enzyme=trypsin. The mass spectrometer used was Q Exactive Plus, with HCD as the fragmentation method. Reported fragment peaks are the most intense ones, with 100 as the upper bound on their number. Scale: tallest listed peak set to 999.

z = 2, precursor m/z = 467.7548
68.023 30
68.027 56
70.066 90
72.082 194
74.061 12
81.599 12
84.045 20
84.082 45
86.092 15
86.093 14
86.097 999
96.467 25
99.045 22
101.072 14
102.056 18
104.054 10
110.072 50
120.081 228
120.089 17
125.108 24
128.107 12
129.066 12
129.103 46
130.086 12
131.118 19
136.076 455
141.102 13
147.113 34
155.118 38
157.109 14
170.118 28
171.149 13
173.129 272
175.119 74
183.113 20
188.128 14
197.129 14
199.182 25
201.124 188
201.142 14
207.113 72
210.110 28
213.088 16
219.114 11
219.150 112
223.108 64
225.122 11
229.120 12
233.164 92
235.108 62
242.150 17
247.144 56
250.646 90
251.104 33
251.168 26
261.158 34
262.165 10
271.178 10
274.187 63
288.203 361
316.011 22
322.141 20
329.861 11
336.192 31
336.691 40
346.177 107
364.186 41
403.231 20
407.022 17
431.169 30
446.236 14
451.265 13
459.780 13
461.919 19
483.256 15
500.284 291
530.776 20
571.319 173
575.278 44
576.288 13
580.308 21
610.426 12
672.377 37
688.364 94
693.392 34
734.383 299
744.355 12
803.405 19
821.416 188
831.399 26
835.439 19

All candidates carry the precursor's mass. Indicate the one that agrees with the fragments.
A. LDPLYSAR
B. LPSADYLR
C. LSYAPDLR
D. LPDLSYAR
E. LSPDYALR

LSYAPDLR, labeled C.

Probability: 99%
Peak labels: immonium L/I (86.10) | immonium Y (136.08) | y2 (288.20) | y6 (734.38) | y4 (500.28) | a2 (173.13) | b2 (201.12) | y7 (821.42) | y5 (571.32) | b3-18 (346.18) | y4^2 (250.65) | immonium P (70.07) | y1 (175.12) | internal YA-28 (207.11) | internal SY-28 (223.11) | internal YA (235.11) | b3 (364.19) | internal SY (251.10) | a3 (336.19) | b2-18 (183.11) | y3 (403.23) | internal SYA (322.14) | y7-18 (803.41) | internal PD (213.09) | y4-17 (483.26) | y1-18 (157.11) | internal DL (229.12) | y2-17 (271.18)